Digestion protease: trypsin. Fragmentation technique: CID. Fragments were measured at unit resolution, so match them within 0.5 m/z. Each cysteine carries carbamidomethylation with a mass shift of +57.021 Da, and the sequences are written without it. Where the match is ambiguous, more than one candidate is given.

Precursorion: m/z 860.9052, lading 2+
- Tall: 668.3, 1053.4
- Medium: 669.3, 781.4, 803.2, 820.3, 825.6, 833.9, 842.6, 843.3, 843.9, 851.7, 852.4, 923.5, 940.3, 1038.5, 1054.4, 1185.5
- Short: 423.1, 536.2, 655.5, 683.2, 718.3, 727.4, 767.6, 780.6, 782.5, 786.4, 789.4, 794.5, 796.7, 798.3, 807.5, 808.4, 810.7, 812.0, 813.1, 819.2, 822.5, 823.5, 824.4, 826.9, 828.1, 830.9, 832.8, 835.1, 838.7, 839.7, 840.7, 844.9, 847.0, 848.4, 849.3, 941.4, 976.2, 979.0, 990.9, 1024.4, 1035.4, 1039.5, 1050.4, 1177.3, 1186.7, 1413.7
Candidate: CFDIFDAAIPFGGYK, probability 99%
PTMs: only the fixed ones | Theoretical neutral mass: 1719.7967 Da | Precursor mass error: -0.5 ppm | Explained intensity: 57% | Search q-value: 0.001 | Observed mass: 1719.796 Da | Peptide ends: one end was not made by the enzyme
Fragment assignments:
668.3  y6
1053.4  b9
1185.5  y11
669.3  y6 M+1
781.4  y7
1054.4  b9 M+1
1038.5  y10
940.3  b8
851.7  p-H2O++
852.4  y8
923.5  y9
1035.4  b9-H2O
1186.7  y11 M+1
941.4  b8 M+1
423.1  b3
798.3  b6
536.2  b4
1039.5  y10 M+1
683.2  b5
1413.7  y13
782.5  y7 M+1